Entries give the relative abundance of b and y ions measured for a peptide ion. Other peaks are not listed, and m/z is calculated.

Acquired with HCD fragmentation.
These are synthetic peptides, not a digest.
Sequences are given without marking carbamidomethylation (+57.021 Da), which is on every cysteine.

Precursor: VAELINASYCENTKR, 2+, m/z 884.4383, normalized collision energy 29
(171.113,33) (b2); (175.119,24) (y1); (300.155,65) (b3); (404.262,4) (y3); (413.239,55) (b4);
(518.305,7) (y4); (526.324,11) (b5); (621.780,9) (y10 2+); (678.322,15) (y11 2+); (711.404,8) (b7);
(734.864,16) (y12 2+); (799.386,12) (y13 2+); (807.378,16) (y6); (834.904,10) (y14 2+); (970.441,20) (y7);
(1057.473,46) (y8); (1128.510,35) (y9); (1242.553,100) (y10); (1355.637,34) (y11); (1468.721,7) (y12);
(1597.764,6) (y13)

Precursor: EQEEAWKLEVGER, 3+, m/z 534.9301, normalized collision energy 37
(175.119,33) (y1); (181.095,1) (y3 2+); (230.629,1) (y4 2+); (304.162,4) (y2); (351.693,1) (y6 2+);
(361.183,53) (y3); (415.740,33) (y7 2+); (460.251,73) (y4); (508.780,13) (y8 2+); (544.298,11) (y9 2+);
(587.231,1) (b5); (589.294,72) (y5); (608.820,7) (y10 2+); (673.341,6) (y11 2+); (702.378,100) (y6);
(773.310,1) (b6); (830.473,41) (y7); (1016.552,10) (y8); (1087.589,4) (y9); (1216.632,1) (y10)

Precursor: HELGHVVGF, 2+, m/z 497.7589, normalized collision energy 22
(166.086,100) (y1); (223.108,21) (y2); (287.640,12) (b5 2+); (322.176,26) (y3); (337.174,66) (b6 2+);
(386.709,98) (b7 2+); (415.219,32) (b8 2+); (574.273,15) (b5); (673.342,43) (b6); (728.409,19) (y7);
(772.410,15) (b7); (857.452,12) (y8)

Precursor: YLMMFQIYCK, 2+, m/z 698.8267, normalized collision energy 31
(147.113,13) (y1); (277.155,100) (b2); (307.143,41) (y2); (408.195,30) (b3); (470.207,47) (y3);
(583.291,31) (y4); (711.349,29) (y5); (858.418,56) (y6); (989.458,61) (y7); (1120.499,84) (y8)

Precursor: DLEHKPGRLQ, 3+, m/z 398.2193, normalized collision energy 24
(147.076,2) (y1); (229.118,20) (b2); (260.160,1) (y2); (285.672,30) (y5 2+); (312.161,2) (b5 2+);
(349.719,11) (y6 2+); (358.161,2) (b3); (360.687,1) (b6 2+); (416.262,1) (y3); (418.248,48) (y7 2+);
(473.283,6) (y4); (482.770,100) (y8 2+); (495.220,3) (b4); (523.791,2) (b9 2+); (539.312,7) (y9 2+);
(570.336,52) (y5); (623.315,5) (b5); (698.431,7) (y6)

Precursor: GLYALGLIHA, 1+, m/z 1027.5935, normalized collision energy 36
(227.114,100) (y2); (334.176,44) (b3); (340.198,17) (y3); (405.213,31) (b4); (510.303,15) (y5);
(575.319,15) (b6)

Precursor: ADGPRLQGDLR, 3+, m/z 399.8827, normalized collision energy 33
(175.119,42) (y1); (187.071,13) (b2); (288.203,100) (y2); (429.251,5) (y7 2+); (460.251,14) (y4);
(477.778,21) (y8 2+); (506.288,79) (y9 2+); (563.802,36) (y10 2+); (588.310,8) (y5)

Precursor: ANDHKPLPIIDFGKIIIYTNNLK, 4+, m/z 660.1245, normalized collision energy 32
(147.113,40) (y1); (260.197,11) (y2); (374.240,15) (y3); (388.706,15) (b7 2+); (437.233,38) (b8 2+);
(488.283,18) (y4); (493.775,37) (b9 2+); (550.317,13) (b10 2+); (553.979,11) (b15 3+); (566.268,28) (b5);
(589.330,50) (y5); (591.673,12) (b16 3+); (607.830,28) (b11 2+); (663.321,19) (b6); (681.364,16) (b12 2+);
(709.875,21) (b13 2+); (712.419,15) (y12 2+); (752.394,100) (y6); (769.932,28) (y13 2+); (773.922,27) (b14 2+);
(776.405,72) (b7); (793.434,14) (b21 3+); (826.475,48) (y14 2+); (830.464,37) (b15 2+); (865.478,97) (y7);
(931.543,23) (y16 2+); (978.562,75) (y8); (986.542,14) (b9); (1091.646,28) (y9)

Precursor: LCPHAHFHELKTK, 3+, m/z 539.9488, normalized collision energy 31
(147.113,6) (y1); (248.160,7) (y2); (274.122,22) (b2); (376.255,2) (y3); (378.224,2) (y6 2+);
(432.203,2) (b7 2+); (451.758,2) (y7 2+); (489.340,4) (y4); (520.288,3) (y8 2+); (555.806,7) (y9 2+);
(618.382,2) (y5); (624.336,12) (y10 2+); (672.862,100) (y11 2+); (752.878,7) (y12 2+); (863.398,8) (b7);
(902.509,4) (y7); (1039.568,4) (y8); (1110.605,8) (y9)

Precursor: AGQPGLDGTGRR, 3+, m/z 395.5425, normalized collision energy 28
(129.066,7) (b2); (175.119,3) (y1); (257.124,4) (b3); (273.659,11) (y5 2+); (331.172,3) (y6 2+);
(331.220,1) (y2); (354.177,1) (b4); (387.714,1) (y7 2+); (416.225,11) (y8 2+); (464.752,100) (y9 2+);
(489.289,1) (y4); (528.781,1) (y10 2+); (546.311,5) (y5); (557.292,6) (y11 2+); (661.338,1) (y6);
(774.422,1) (y7); (831.443,1) (y8); (928.496,1) (y9)

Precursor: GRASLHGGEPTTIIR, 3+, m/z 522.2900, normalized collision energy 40
(175.119,36) (y1); (214.130,5) (b2); (285.167,2) (b3); (288.203,9) (y2); (302.195,1) (y5 2+);
(311.675,57) (b6 2+); (340.185,53) (b7 2+); (350.721,10) (y6 2+); (368.696,49) (b8 2+); (372.199,22) (b4);
(401.287,8) (y3); (433.217,21) (b9 2+); (481.744,4) (b10 2+); (485.283,100) (b5); (502.335,28) (y4);
(532.268,2) (b11 2+); (540.793,3) (y10 2+); (582.791,1) (b12 2+); (603.382,32) (y5); (622.342,11) (b6);
(679.363,2) (b7); (700.435,78) (y6); (736.385,4) (b8); (829.478,5) (y7); (865.427,10) (b9);
(886.499,13) (y8); (943.521,35) (y9); (1080.580,1) (y10)

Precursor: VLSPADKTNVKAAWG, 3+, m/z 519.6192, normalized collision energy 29
(213.160,47) (b2); (262.119,16) (y2); (300.192,11) (b3); (333.156,2) (y3); (373.203,1) (y7 2+);
(404.193,1) (y4); (487.775,5) (y9 2+); (532.288,8) (y5); (545.288,4) (y10 2+); (580.807,14) (y11 2+);
(583.309,2) (b6); (629.333,61) (y12 2+); (631.356,3) (y6); (648.370,1) (b13 2+); (672.849,100) (y13 2+);
(729.391,13) (y14 2+); (745.399,3) (y7); (812.451,1) (b8); (846.447,5) (y8); (926.494,1) (b9);
(974.542,3) (y9); (1089.569,2) (y10); (1160.606,2) (y11)